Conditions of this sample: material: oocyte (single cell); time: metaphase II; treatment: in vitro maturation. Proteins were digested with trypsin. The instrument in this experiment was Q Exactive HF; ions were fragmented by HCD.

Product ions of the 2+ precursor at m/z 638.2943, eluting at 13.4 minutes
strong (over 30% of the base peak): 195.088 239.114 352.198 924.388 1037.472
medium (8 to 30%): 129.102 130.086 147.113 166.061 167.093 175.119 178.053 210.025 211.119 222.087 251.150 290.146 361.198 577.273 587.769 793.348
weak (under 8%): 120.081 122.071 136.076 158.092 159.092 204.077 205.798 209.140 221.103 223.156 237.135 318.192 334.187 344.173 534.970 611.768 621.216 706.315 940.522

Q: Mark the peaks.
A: 175.119 [y1] | 361.198 [y2] | 577.273 [y4] | 706.315 [y5] | 793.348 [y6] | 924.388 [y7] | 1037.472 [y8] | 587.769 [y9++] | 239.114 [b2] | 352.198 [b3] | 158.092 [y1-NH3] | 344.173 [y2-NH3] | 221.103 [b2-H2O] | 334.187 [b3-H2O] | 211.119 [a2] | 223.156 [internal-HL-CO] | 251.150 [internal-HL] | 159.092 [imm. W]

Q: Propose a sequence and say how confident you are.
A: THLMSESEWR (prob. 99%)

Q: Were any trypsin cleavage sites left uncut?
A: Missed cleavages: none.

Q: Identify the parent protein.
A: Cyclin-dependent kinases regulatory subunit 1 (CKS1B, P61024), residues 35 to 44.